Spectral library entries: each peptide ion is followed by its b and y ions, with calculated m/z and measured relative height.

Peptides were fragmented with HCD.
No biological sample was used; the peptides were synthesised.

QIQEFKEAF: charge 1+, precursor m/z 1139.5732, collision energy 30
(166.086 7%) <y1>
(242.150 49%) <b2>
(370.208 56%) <b3>
(494.261 100%) <y4>
(499.251 95%) <b4>
(641.329 53%) <y5>
(646.320 37%) <b5>
(770.372 23%) <y6>
(774.414 14%) <b6>
(898.430 14%) <y7>
(903.457 74%) <b7>
(974.494 61%) <b8>

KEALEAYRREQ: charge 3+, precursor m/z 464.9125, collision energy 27
(147.076 1%) <y1>
(258.145 2%) <b2>
(403.208 2%) <b7++>
(411.714 18%) <y6++>
(476.236 4%) <y7++>
(532.778 6%) <y8++>
(568.296 58%) <y9++>
(571.309 2%) <b5>
(632.818 100%) <y10++>

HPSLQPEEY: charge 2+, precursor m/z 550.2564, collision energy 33
(182.081 84%) <y1>
(235.119 55%) <b2>
(282.150 15%) <b5++>
(311.124 9%) <y2>
(322.151 4%) <b3>
(330.677 3%) <b6++>
(395.198 3%) <b7++>
(435.235 13%) <b4>
(459.719 2%) <b8++>
(537.219 20%) <y4>
(563.294 100%) <b5>
(789.389 28%) <b7>
(918.432 15%) <b8>

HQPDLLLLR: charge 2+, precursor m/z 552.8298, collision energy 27
(175.119 3%) <y1>
(266.125 68%) <b2>
(288.203 2%) <y2>
(401.287 3%) <y3>
(478.204 1%) <b4>
(484.300 3%) <y8++>
(514.371 3%) <y4>
(627.455 7%) <y5>
(742.482 1%) <y6>
(839.535 100%) <y7>
(967.594 8%) <y8>

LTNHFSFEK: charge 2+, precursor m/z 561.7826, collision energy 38
(147.113 100%) <y1>
(215.139 8%) <b2>
(276.155 21%) <y2>
(397.695 19%) <y6++>
(423.224 16%) <y3>
(466.241 14%) <b4>
(510.256 35%) <y4>
(613.309 11%) <b5>
(657.324 54%) <y5>
(700.341 14%) <b6>
(794.383 29%) <y6>
(908.426 15%) <y7>
(1009.474 6%) <y8>

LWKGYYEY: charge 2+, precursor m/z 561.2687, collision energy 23
(182.081 100%) <y1>
(300.171 18%) <b2>
(311.124 10%) <y2>
(406.211 4%) <b6++>
(470.732 35%) <b7++>
(474.187 5%) <y3>
(648.350 7%) <b5>
(811.414 23%) <b6>
(822.367 38%) <y6>
(940.456 62%) <b7>
(1008.446 21%) <y7>